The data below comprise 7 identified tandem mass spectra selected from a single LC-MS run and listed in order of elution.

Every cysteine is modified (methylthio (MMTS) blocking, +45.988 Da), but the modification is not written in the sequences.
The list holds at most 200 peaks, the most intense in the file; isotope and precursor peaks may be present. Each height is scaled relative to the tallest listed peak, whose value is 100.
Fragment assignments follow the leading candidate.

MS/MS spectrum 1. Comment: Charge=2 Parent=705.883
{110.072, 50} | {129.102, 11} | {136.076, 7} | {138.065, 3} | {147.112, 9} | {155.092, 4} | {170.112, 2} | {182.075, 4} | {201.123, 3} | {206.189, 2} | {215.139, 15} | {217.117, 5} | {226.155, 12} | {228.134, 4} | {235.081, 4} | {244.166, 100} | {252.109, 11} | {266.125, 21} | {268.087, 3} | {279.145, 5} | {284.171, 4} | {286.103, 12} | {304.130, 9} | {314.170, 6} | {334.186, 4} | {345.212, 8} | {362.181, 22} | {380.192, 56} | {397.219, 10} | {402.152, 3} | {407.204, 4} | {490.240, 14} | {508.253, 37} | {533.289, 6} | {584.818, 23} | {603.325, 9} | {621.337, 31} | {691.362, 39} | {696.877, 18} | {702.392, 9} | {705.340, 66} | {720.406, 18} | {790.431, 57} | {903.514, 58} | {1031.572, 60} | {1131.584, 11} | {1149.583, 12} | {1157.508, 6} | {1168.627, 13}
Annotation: 147.112 -> y1+; 244.166 -> y2+; 345.212 -> y3+; 533.289 -> y5+; 691.362 -> y7+; 790.431 -> y8+; 903.514 -> y9+; 1031.572 -> y10+; 1168.627 -> y11+; 584.818 -> y11++; 380.192 -> b3+; 508.253 -> b4+; 621.337 -> b5+; 720.406 -> b6+; 129.102 -> y1-H2O+; 226.155 -> y2-H2O+; 362.181 -> b3-H2O+; 490.240 -> b4-H2O+; 603.325 -> b5-H2O+; 702.392 -> b6-H2O+; 1149.583 -> b11-H2O+; 215.139 -> a2+; 696.877 -> p-H2O++; 266.125 -> HQ internal; 110.072 -> H immonium
Candidate: EIHQIVGTTSTPK (99%)
Mods: none
Calculated monoisotopic mass: 1409.7514 Da
Intensity explained: 79%
Cleavages seen: 9 of 12
Order not shown by the fragments: E1-I2, G7-T8, T9-S10

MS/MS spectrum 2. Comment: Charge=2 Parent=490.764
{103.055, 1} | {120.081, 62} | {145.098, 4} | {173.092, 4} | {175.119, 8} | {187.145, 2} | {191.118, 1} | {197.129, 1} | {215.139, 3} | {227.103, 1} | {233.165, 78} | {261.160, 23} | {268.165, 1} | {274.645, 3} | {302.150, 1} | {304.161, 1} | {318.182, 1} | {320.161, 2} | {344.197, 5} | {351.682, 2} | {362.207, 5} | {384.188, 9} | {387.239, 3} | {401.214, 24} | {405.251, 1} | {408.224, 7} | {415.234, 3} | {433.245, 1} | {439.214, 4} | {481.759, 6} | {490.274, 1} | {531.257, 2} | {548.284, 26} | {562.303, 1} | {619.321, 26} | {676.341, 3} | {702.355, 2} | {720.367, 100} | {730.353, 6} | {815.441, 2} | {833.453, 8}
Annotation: 175.119 -> y1+; 304.161 -> y2+; 401.214 -> y3+; 548.284 -> y4+; 274.645 -> y4++; 619.321 -> y5+; 720.367 -> y6+; 833.453 -> y7+; 261.160 -> b2+; 362.207 -> b3+; 433.245 -> b4+; 384.188 -> y3-NH3+; 531.257 -> y4-NH3+; 702.355 -> y6-H2O+; 351.682 -> y6-H2O++; 815.441 -> y7-H2O+; 408.224 -> y7-H2O++; 344.197 -> b3-H2O+; 415.234 -> b4-H2O+; 562.303 -> b5-H2O+; 233.165 -> a2+; 405.251 -> a4+; 481.759 -> p-H2O++; 145.098 -> TA-CO internal; 173.092 -> TA internal; 187.145 -> LT-CO internal; 197.129 -> LT-H2O internal; 215.139 -> LT internal; 227.103 -> PE internal; 302.150 -> TAF-H2O internal; 320.161 -> TAF internal; 120.081 -> F immonium
Candidate: FLTAFPER (99%)
Mods: none
Calculated monoisotopic mass: 979.5127 Da
Intensity explained: 95%
Cleavages seen: 7 of 7
Order not shown by the fragments: none

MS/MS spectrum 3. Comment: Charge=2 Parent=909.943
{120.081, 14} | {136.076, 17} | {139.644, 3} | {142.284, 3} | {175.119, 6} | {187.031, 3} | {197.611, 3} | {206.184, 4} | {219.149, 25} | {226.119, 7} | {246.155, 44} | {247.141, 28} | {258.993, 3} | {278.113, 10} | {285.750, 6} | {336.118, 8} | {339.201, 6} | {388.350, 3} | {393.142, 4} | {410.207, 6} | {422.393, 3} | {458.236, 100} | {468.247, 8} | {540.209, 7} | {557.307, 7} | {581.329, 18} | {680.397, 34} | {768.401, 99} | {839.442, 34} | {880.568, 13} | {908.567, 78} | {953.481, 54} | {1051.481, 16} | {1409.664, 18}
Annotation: 175.119 -> y1+; 246.155 -> y2+; 458.236 -> y4+; 557.307 -> y5+; 768.401 -> y7+; 839.442 -> y8+; 953.481 -> y9+; 1409.664 -> y13+; 247.141 -> b2+; 410.207 -> b3+; 1051.481 -> b9+; 468.247 -> y9-H2O++; 219.149 -> a2+; 278.113 -> YN internal; 393.142 -> YND internal; 540.209 -> FYND internal; 120.081 -> F immonium; 136.076 -> Y immonium
Candidate: VFYNDNLNAPNVPDAR (99%)
Mods: none
Calculated monoisotopic mass: 1817.8697 Da
Intensity explained: 72%
Cleavages seen: 9 of 15
Order not shown by the fragments: V1-F2, N4-L7, P10-N11, P13-D14

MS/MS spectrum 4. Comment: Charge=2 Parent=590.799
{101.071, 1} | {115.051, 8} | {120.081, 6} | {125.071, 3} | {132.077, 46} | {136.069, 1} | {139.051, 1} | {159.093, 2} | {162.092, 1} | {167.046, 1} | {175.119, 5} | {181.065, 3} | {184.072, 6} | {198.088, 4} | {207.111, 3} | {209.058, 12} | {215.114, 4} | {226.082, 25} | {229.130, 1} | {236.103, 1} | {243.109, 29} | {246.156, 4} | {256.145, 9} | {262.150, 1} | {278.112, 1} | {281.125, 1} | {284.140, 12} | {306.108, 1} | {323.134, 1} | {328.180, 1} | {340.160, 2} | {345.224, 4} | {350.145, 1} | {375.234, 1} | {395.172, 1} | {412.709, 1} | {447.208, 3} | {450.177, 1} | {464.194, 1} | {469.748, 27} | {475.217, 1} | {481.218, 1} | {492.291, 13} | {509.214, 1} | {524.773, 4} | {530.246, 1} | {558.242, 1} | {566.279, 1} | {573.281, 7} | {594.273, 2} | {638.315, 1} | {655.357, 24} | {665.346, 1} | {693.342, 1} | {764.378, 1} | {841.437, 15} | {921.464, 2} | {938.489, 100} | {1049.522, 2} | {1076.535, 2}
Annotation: 175.119 -> y1+; 246.156 -> y2+; 345.224 -> y3+; 492.291 -> y4+; 655.357 -> y5+; 328.180 -> y5++; 841.437 -> y6+; 938.489 -> y7+; 469.748 -> y7++; 243.109 -> b2+; 340.160 -> b3+; 229.130 -> y2-NH3+; 412.709 -> y6-NH3++; 921.464 -> y7-NH3+; 1049.522 -> y8-NH3+; 226.082 -> b2-NH3+; 323.134 -> b3-NH3+; 509.214 -> b4-NH3+; 215.114 -> a2+; 256.145 -> PW-CO internal; 284.140 -> PW internal; 594.273 -> PWYF internal; 693.342 -> PWYFV internal; 764.378 -> PWYFVA internal; 101.071 -> Q immonium; 120.081 -> F immonium; 159.093 -> W immonium
Candidate: NQPWYFVAR (99%)
Mods: none
Calculated monoisotopic mass: 1179.5825 Da
Intensity explained: 72%
Cleavages seen: 7 of 8
Order not shown by the fragments: N1-Q2

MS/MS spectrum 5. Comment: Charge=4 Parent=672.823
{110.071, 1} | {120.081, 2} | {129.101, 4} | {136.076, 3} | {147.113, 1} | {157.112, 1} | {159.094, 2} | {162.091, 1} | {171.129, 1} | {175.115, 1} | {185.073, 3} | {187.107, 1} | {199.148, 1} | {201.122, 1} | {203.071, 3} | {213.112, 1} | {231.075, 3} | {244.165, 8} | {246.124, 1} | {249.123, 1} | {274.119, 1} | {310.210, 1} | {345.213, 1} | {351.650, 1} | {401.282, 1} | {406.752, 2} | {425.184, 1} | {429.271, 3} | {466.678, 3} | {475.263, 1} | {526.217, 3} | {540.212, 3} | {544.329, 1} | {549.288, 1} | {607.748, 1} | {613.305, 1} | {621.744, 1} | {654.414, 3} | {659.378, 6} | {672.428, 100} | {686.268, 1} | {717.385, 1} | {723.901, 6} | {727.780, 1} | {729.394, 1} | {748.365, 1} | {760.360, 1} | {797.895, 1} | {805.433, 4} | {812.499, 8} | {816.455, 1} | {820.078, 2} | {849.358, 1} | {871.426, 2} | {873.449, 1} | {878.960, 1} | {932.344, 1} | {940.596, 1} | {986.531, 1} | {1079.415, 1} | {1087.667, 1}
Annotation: 401.282 -> y3+; 812.499 -> y7+; 406.752 -> y7++; 940.596 -> y8+; 1087.667 -> y9+; 544.329 -> y9++; 659.378 -> y11++; 723.901 -> y12++; 805.433 -> y13++; 878.960 -> y14++; 820.078 -> y20+++; 932.344 -> b8+; 466.678 -> b8++; 1079.415 -> b9+; 540.212 -> b9++; 621.744 -> b10++; 686.268 -> b11++; 727.780 -> b12-H2O++; 201.122 -> SL internal; 425.184 -> NFY internal; 110.071 -> H immonium; 120.081 -> F immonium; 136.076 -> Y immonium
Candidate: DDPTHHDNFYETEFKPNSLLLR (90%)
Mods: none
Calculated monoisotopic mass: 2687.2616 Da
Intensity explained: 25%
Cleavages seen: 9 of 21
Source protein: SET domain-containing protein (POCTA_138.1.T1050052, A0A8S1WU67)
Location: 234-255
Order not shown by the fragments: P3-N8, T12-E13, P16-L19, L20-R22

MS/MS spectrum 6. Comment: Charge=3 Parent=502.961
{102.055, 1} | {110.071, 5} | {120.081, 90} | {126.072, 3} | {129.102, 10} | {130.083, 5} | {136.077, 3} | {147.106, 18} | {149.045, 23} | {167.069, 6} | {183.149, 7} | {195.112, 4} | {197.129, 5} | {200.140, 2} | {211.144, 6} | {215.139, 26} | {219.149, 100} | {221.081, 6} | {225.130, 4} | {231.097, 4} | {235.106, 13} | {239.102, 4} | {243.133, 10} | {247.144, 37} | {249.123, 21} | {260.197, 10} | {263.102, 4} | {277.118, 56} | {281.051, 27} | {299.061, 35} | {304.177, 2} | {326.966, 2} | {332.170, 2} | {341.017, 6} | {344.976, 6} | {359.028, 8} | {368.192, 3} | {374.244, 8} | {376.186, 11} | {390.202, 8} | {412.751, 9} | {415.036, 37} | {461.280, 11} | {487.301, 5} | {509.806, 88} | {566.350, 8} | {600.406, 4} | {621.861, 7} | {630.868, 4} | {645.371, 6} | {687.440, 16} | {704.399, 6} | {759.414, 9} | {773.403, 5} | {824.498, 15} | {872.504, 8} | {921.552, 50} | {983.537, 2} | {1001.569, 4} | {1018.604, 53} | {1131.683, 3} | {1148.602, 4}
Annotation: 260.197 -> y2+; 600.406 -> y5+; 687.440 -> y6+; 824.498 -> y7+; 412.751 -> y7++; 921.552 -> y8+; 461.280 -> y8++; 1018.604 -> y9+; 509.806 -> y9++; 1131.683 -> y10+; 566.350 -> y10++; 630.868 -> y11++; 704.399 -> y12++; 247.144 -> b2+; 376.186 -> b3+; 129.102 -> y1-H2O+; 1001.569 -> y9-NH3+; 621.861 -> y11-H2O++; 219.149 -> a2+; 183.149 -> LP-CO internal; 195.112 -> PP internal; 211.144 -> LP internal; 215.139 -> EL-CO internal; 243.133 -> EL internal; 249.123 -> FE-CO internal; 277.118 -> FE internal; 332.170 -> PPH internal; 390.202 -> FEL internal; 645.371 -> PPHSLI internal; 102.055 -> E immonium; 110.071 -> H immonium; 120.081 -> F immonium
Candidate: VFELPPHSLINLK (99%)
Mods: none
Calculated monoisotopic mass: 1505.8606 Da
Intensity explained: 72%
Cleavages seen: 9 of 12
Order not shown by the fragments: L9-N11, L12-K13

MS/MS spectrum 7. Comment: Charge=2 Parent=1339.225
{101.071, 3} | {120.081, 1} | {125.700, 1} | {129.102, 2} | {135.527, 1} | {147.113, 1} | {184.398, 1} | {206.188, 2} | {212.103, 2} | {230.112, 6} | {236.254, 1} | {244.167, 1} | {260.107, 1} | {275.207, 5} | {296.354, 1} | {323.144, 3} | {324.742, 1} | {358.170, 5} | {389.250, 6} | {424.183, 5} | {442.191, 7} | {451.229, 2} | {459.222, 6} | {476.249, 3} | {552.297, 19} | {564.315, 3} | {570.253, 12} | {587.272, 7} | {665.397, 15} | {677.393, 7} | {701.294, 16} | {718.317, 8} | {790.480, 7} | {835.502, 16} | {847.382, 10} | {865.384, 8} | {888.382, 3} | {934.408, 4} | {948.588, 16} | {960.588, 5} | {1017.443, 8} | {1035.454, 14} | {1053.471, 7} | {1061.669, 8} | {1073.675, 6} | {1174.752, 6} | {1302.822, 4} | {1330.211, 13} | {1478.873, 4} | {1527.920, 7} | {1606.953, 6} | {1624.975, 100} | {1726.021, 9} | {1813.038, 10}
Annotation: 147.113 -> y1+; 275.207 -> y2+; 389.250 -> y3+; 665.397 -> y5+; 835.502 -> y7+; 948.588 -> y8+; 1061.669 -> y9+; 1174.752 -> y10+; 1302.822 -> y11+; 1527.920 -> y13+; 1624.975 -> y14+; 1726.021 -> y15+; 1813.038 -> y16+; 230.112 -> b2+; 358.170 -> b3+; 459.222 -> b4+; 587.272 -> b5+; 718.317 -> b6+; 865.384 -> b7+; 1053.471 -> b9+; 129.102 -> y1-H2O+; 212.103 -> b2-H2O+; 442.191 -> b4-NH3+; 570.253 -> b5-NH3+; 701.294 -> b6-NH3+; 847.382 -> b7-H2O+; 934.408 -> b8-H2O+; 1035.454 -> b9-H2O+; 101.071 -> a1+; 1330.211 -> p-H2O++; 260.107 -> QM internal; 451.229 -> PPQQ internal; 564.315 -> PPQQL internal; 677.393 -> PPQQLI internal; 120.081 -> F immonium
Candidate: QTQTQMFSTPPQQLILGIIYNKK (99%)
Mods: none
Calculated monoisotopic mass: 2676.4309 Da
Intensity explained: 82%
Cleavages seen: 18 of 22
Order not shown by the fragments: Q1-T2, P11-Q12, G17-I18, I19-Y20

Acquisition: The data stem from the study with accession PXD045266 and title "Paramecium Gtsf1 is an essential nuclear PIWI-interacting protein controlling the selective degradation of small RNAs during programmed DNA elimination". The sample was obtained from Paramecium triaurelia. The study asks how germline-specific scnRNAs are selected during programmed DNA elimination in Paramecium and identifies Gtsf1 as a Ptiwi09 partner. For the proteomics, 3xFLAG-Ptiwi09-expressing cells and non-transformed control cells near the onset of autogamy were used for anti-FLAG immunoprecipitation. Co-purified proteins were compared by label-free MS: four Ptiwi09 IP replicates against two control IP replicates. Experimental condition: strain: 51; material: whole cells; time: about 1.5 h before onset of autogamy; extract: anti-FLAG immunoprecipitation. Enzymatic digestion was performed using trypsin. Source instrument: LTQ Orbitrap Elite.